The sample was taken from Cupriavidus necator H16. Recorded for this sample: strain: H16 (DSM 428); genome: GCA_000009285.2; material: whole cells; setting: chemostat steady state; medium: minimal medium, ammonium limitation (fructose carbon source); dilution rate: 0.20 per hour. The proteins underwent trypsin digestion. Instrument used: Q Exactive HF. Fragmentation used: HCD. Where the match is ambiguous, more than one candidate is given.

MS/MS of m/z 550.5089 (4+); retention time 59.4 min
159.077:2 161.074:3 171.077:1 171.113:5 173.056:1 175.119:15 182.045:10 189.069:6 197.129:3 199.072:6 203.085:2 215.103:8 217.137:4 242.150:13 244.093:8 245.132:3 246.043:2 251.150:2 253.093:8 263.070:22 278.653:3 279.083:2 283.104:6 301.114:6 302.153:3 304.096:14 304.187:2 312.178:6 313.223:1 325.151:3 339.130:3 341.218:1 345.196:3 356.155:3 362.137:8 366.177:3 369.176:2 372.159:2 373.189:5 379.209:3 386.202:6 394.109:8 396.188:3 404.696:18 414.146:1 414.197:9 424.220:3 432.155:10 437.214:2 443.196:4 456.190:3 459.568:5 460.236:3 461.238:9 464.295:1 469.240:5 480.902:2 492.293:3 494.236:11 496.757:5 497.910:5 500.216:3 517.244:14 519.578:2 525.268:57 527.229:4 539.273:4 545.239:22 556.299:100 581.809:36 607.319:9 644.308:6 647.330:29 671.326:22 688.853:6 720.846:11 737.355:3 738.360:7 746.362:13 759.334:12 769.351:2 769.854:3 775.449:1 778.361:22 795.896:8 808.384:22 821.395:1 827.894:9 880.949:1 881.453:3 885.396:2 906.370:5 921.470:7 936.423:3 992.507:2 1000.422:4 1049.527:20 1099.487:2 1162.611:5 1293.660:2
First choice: MGDAGLVDM[+15.9949]MLGALHDPFHR
Match probability: 0.98
Modified residues: oxidation on M9 | Elemental formula: C94H147N27O28S3 | Monoisotopic mass: 2198.0071 Da | Error: -0.3 ppm | Explained intensity: 81% | Backbone bonds with an ion: 16 of 19 | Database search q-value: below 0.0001 | Measured neutral mass: 2198.006 Da
Fragment assignments: 161.074 a2+, 171.113 int. GL, 173.056 int. GD, 175.119 y1+, 189.069 b2+, 215.103 int. VD, 217.137 int. ML-CO, 242.150 int. AGL, 244.093 int. GDA, 245.132 int. ML, 251.150 int. LH, 253.093 int. HD, 263.070 int. DM[+15.9949], 278.653 y4++, 279.083 int. M[+15.9949]M, 301.114 int. GDAG, 302.153 int. MLG, 304.096 b3+, 312.178 y2+, 341.218 int. AGLV, 362.137 int. VDM[+15.9949], 366.177 int. LHD, 373.189 int. MLGA, 379.209 int. GALH, 394.109 int. DM[+15.9949]M, 404.696 y6++, 414.146 b5-H2O+, 432.155 b5+, 437.214 int. ALHD, 461.238 y7++, 480.902 y12+++, 496.757 y8++, 517.244 a6+, 525.268 y9++, 527.229 b6-H2O+, 539.273 y4-NH3+, 545.239 b6+, 556.299 y4+, 581.809 y10++, 644.308 b7+, 647.330 y11++, 671.326 y5+, 688.853 y12-CH4SO++, 720.846 y12++, 746.362 y13-CH4SO++, 759.334 b8+, 769.351 y13-H2O++, 769.854 y13-NH3++, 778.361 y13++, 795.896 y14-CH4SO++, 808.384 y6+, 827.894 y14++, 906.370 b9+, 921.470 y7+, 992.507 y8+, 1049.527 y9+, 1162.611 y10+, 1293.660 y11+